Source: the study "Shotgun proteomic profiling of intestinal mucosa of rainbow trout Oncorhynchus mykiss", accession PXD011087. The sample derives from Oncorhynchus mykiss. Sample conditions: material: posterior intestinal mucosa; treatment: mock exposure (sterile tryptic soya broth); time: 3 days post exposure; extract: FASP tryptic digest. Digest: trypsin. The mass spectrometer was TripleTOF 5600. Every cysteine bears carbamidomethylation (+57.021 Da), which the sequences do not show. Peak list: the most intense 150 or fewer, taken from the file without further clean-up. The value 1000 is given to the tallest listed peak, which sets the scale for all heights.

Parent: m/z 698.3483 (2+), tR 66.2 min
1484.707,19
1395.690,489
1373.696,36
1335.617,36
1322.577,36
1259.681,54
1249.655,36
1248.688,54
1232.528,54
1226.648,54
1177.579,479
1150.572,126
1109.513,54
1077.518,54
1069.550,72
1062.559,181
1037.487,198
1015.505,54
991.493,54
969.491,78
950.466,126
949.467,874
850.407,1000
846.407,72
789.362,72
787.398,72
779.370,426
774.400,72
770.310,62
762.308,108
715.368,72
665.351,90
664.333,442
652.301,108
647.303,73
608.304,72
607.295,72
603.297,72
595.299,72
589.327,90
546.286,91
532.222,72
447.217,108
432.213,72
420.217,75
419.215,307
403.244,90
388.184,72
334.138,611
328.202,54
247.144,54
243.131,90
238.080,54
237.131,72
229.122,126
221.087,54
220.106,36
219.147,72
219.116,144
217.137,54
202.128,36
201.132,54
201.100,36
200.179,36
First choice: FADLVADNFIDR
Confidence: very high, 99%
PTMs: none | Chemical formula: C63H94N16O20 | Matched intensity: 59% | Cleavages seen: 7 of 11 | Residues whose order the peaks leave open: F1-A2, F9-R12
Annotation: y7 850.41; y8 949.47; b3 334.14; precursor 1395.69; y10 1177.58; y5 664.33; y6 779.37; y9 1062.56; b2 219.12; y8 M+1 950.47; b4 447.22; b5 546.29; y5-NH3 647.30; b8 846.41; b2-H2O 201.10